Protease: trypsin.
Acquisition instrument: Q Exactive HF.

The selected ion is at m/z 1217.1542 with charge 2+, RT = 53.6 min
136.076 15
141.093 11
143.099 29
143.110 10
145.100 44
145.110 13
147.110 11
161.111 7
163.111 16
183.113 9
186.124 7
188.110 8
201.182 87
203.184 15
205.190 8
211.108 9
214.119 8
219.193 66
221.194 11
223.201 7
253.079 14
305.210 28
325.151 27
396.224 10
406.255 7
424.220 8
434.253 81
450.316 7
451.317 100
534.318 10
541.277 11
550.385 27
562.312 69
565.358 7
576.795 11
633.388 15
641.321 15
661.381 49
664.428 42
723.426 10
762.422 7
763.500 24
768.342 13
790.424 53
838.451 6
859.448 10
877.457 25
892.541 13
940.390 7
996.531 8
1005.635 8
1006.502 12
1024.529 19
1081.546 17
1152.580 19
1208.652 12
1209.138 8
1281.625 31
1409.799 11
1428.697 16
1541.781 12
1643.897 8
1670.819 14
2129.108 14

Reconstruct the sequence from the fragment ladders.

For the precursor at m/z 1217.1542 in charge state 2+, the neutral mass is 2432.294 Da.

y ions read from the C-terminal end; the starting point is water plus a proton (19.018):
y1 451.317: +432.299 = K(+304.21)
y2 550.385: +99.068 = V
y3 664.428: +114.043 = N
y4 763.500: +99.072 = V
y5 892.541: +129.041 = E
y6 1005.635: +113.094 = L/I
y 1409.799: +404.164 = an unresolved gap
y 1643.897: +234.098 = maybe A + Y, or F + S, or H + P; order not shown
What is left from the last y ion to MH+: 789.40 = an unresolved gap

b series, read from the N-terminus, beginning at a proton (1.007):
b1 434.253: +433.246 = E with the terminal +304.21
b2 562.312: +128.059 = Q
b3 661.381: +99.069 = V
b4 790.424: +129.043 = E
b5 877.457: +87.033 = S
b6 1024.529: +147.072 = F
b7 1081.546: +57.017 = G
b8 1152.580: +71.034 = A
b9 1281.625: +129.045 = E
b10 1428.697: +147.072 = F
b11 1541.781: +113.084 = L/I
b12 1670.819: +129.038 = E

The spectrum is assigned to (+304.21)-EQVESFGAEFLEVNVK(+304.21), calculated mass 2432.305 Da. The mass differences alone cannot distinguish L from I.

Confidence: 99%
Peak identities: y1 = 451.32 | b1 = 434.25 | b2 = 562.31 | b4 = 790.42 | b3 = 661.38 | y3 = 664.43 | b9 = 1281.63 | y2 = 550.39 | b5 = 877.46 | y4 = 763.50 | b8 = 1152.58 | b6 = 1024.53 | b7 = 1081.55 | b10 = 1428.70 | a3 = 633.39 | b12 = 1670.82 | y5 = 892.54 | b6-H2O = 1006.50 | b11 = 1541.78 | precursor-NH3++ = 1208.65 | y10 = 1409.80 | b5-H2O = 859.45 | a2 = 534.32 | y6 = 1005.64 | VN internal = 214.12 | y12 = 1643.90 | a6 = 996.53 | a1 = 406.26 | VN-CO internal = 186.12